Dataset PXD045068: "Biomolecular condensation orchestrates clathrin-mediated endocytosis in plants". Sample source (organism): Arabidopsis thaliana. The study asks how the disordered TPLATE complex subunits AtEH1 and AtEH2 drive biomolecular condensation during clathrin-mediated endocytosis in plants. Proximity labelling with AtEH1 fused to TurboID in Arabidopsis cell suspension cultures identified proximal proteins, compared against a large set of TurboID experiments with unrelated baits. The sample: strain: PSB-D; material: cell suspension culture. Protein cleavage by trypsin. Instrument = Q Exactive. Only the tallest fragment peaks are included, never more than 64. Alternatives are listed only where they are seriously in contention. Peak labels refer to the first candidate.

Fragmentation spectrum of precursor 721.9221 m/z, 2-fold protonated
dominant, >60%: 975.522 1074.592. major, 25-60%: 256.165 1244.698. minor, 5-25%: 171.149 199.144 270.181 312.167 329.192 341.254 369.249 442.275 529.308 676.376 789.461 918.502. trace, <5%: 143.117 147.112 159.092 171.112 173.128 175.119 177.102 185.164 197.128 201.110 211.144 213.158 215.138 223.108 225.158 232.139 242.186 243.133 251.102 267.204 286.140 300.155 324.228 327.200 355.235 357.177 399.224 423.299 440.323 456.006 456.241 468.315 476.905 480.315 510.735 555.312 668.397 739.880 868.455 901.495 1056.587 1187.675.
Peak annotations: y1 = 175.12, y2 = 232.14, y3 = 329.19, y4 = 442.28, y5 = 529.31, y6 = 676.38, y7 = 789.46, y8 = 918.50, y9 = 975.52, y10 = 1074.59, y11 = 1187.68, y12 = 1244.70, b2 = 199.14, b3 = 256.17, b4 = 369.25, b5 = 468.32, y3-NH3 = 312.17, y10-H2O = 1056.59, a2 = 171.15, a4 = 341.25, a5 = 440.32, internal-GL-CO = 143.12, internal-GL = 171.11, internal-LV-CO = 185.16, internal-LP = 211.14, internal-LV = 213.16, internal-EL-CO = 215.14, internal-EL = 243.13, internal-VGL = 270.18, internal-VGE = 286.14, internal-GEL = 300.16, internal-GLVG = 327.20, internal-LVGE = 399.22
Possible peptides:
  VVGLVGELFSLPGR (confidence 99%)
Modified residues: none | Calculated monoisotopic mass: 1441.8293 Da | Mass error: +0.2 ppm | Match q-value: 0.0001 | Neutral mass: 1441.830 Da | Order not shown by the fragments: none